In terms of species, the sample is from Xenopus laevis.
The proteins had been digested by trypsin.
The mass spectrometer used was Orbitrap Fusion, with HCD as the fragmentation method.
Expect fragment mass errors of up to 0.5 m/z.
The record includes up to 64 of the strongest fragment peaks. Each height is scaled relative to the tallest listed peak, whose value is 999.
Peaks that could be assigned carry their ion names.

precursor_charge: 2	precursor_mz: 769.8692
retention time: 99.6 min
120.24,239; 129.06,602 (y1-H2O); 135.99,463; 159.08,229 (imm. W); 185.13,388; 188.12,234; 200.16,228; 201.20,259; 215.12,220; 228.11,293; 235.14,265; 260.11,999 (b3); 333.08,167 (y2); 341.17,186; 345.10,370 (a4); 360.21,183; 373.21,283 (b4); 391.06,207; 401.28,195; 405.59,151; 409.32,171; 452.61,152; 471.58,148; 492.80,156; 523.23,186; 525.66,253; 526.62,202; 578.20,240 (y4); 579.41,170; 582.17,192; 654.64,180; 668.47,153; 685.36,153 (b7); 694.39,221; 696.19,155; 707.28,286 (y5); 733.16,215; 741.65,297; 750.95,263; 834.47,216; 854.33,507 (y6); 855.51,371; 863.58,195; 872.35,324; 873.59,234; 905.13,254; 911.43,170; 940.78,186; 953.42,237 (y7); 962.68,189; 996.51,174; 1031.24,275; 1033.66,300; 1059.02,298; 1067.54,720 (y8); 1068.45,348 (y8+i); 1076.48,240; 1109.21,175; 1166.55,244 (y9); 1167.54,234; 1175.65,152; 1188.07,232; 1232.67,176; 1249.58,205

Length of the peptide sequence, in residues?
Number of residues: 13.

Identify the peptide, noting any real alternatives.
SGDIVNVFENMWK
Probability correct: 0.99

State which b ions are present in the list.
b3, b4 and b7.

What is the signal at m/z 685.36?
At m/z 685.36 the ion is b7, which denotes the first 7 residues (SGDIVNV), charge 1+.

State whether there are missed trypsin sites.
The peptide contains none.